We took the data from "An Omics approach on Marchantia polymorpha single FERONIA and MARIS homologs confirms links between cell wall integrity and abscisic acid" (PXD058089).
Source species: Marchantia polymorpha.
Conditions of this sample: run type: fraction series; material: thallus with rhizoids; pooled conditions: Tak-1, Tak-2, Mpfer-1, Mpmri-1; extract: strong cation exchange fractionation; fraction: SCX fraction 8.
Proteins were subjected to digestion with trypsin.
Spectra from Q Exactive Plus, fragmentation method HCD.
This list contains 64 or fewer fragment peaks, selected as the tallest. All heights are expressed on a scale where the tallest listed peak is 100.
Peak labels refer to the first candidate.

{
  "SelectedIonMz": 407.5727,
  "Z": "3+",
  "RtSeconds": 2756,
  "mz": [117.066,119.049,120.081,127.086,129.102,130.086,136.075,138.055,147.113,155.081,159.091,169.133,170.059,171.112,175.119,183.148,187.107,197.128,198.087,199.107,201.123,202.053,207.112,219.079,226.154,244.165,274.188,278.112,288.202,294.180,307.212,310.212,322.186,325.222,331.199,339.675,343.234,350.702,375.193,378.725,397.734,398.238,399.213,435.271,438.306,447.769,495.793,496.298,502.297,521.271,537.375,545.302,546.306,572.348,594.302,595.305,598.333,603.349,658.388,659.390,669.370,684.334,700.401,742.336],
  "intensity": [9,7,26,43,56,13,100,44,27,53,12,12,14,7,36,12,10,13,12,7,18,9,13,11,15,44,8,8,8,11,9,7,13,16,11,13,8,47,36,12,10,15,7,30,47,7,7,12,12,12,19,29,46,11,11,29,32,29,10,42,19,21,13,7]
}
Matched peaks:
m/z 147.113: y1
m/z 244.165: y2
m/z 521.271: y4
m/z 684.334: y5
m/z 226.154: b2
m/z 325.222: b3
m/z 438.306: b4
m/z 537.375: b5
m/z 129.102: y1-H2O
m/z 130.086: y1-NH3
m/z 307.212: b3-H2O
m/z 310.212: internal PVI
m/z 136.075: imm(Y)
Plausible peptides:
* KPVIVYNYPK	0.99
PTMs: none
Precursor mass error: -0.2 ppm
Intensity explained: 30%
Bond coverage: 7 of 9
Observed mass: 1219.696 Da
Residues whose order the peaks leave open: K1-P2, N7-Y8